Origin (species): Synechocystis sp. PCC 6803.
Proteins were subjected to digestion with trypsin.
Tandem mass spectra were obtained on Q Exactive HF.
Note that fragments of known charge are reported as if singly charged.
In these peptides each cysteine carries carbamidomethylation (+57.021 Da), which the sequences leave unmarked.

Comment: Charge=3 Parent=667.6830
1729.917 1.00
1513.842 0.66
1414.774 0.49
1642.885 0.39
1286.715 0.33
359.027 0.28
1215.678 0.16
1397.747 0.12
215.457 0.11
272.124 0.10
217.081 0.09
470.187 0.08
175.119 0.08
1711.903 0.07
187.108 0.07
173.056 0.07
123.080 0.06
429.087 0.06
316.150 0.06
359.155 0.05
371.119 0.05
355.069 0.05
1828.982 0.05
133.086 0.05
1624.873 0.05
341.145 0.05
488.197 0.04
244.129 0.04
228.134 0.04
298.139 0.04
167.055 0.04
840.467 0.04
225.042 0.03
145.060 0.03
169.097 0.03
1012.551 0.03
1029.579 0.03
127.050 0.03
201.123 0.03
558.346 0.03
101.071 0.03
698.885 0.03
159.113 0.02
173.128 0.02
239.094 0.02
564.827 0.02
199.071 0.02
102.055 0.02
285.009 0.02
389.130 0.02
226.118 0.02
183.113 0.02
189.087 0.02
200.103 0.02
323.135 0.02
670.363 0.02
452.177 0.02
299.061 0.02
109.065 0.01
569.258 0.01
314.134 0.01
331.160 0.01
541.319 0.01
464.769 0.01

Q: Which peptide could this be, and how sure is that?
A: {"GDVSEVQASVTAGIENIRR": 0.99}

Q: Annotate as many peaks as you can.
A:
| m/z | ion |
|---|---|
| 1729.917 | y16 |
| 1513.842 | y14 |
| 1414.774 | y13 |
| 1642.885 | y15 |
| 1286.715 | y12 |
| 1215.678 | y11 |
| 1397.747 | y13-17 |
| 272.124 | b3 |
| 217.081 | internal SE |
| 470.187 | b5-18 |
| 175.119 | y1 |
| 1711.903 | y16-18 |
| 187.108 | internal VS |
| 173.056 | b2 |
| 316.150 | internal VSE |
| 359.155 | b4 |
| 1828.982 | y17 |
| 1624.873 | y15-18 |
| 341.145 | b4-18 |
| 488.197 | b5 |
| 244.129 | a3 |
| 228.134 | internal VQ |
| 298.139 | internal VSE-18 |
| 840.467 | y7-17 |
| 145.060 | a2 |
| 169.097 | internal VS-18 |
| 1012.551 | y9-17 |
| 1029.579 | y9 |
| 201.123 | internal VT |
| 558.346 | y4 |
| 101.071 | immonium Q |
| 698.885 | y13-18(2+) |
| 159.113 | internal VS-28 |
| 173.128 | internal VT-28 |
| 564.827 | y10(2+) |
| 199.071 | internal SE-18 |
| 102.055 | immonium E |
| 183.113 | internal VT-18 |
| 189.087 | internal SE-28 |
| 200.103 | internal QA |
| 670.363 | y5-17 |
| 569.258 | b6-18 |
| 331.160 | a4 |
| 541.319 | y4-17 |
| 464.769 | y8(2+) |

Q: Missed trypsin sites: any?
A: Uncut after R18; total 1.

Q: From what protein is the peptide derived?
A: Carboxysome shell protein CcmK1 (ccmK1, P72760), residues 48 to 66.

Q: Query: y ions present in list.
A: y1, y4, y8, y9, y10, y11, y12, y13, y14, y15, y16 and y17.

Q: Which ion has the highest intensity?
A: What appears at m/z 1729.917 is y16, namely the last 16 residues (SEVQASVTAGIENIRR), charge 1+.